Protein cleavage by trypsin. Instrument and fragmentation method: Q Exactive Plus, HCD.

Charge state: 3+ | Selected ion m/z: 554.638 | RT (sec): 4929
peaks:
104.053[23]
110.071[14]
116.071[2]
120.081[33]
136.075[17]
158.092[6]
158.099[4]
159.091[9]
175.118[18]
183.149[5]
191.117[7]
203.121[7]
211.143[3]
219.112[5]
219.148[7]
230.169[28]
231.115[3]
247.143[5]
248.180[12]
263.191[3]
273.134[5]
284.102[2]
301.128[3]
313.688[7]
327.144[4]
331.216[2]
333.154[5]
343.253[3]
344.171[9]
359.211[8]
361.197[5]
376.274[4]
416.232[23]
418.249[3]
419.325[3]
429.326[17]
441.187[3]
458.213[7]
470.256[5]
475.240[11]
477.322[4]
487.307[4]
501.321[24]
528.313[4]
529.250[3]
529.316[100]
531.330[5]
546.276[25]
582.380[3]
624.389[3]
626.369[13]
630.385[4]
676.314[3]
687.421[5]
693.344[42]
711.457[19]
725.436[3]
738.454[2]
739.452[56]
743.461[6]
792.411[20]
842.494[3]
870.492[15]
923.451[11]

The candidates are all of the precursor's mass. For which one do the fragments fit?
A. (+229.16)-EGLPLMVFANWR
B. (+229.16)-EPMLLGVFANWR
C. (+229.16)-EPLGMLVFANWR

(A)
Ion matches (b and y): 13 for A, 8 for B and 9 for C.

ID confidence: near certain
Peak identities: 175.118 = y1, 361.197 = y2, 475.240 = y3, 546.276 = y4, 693.344 = y5, 792.411 = y6, 923.451 = y7, 359.211 = b1, 416.232 = b2, 529.316 = b3, 626.369 = b4, 739.452 = b5, 870.492 = b6, 158.092 = y1-NH3, 344.171 = y2-NH3, 458.213 = y3-NH3, 529.250 = y4-NH3, 676.314 = y5-NH3, 331.216 = a1, 501.321 = a3, 711.457 = a5, 842.494 = a6, 183.149 = internal LP-CO, 191.117 = internal FA-CO, 203.121 = internal MV-CO, 211.143 = internal LP, 219.112 = internal FA, 219.148 = internal VF-CO, 231.115 = internal MV, 247.143 = internal VF, 273.134 = internal NW-CO, 301.128 = internal NW, 333.154 = internal FAN, 104.053 = imm. M, 120.081 = imm. F, 159.091 = imm. W, 230.169 = cleaved tag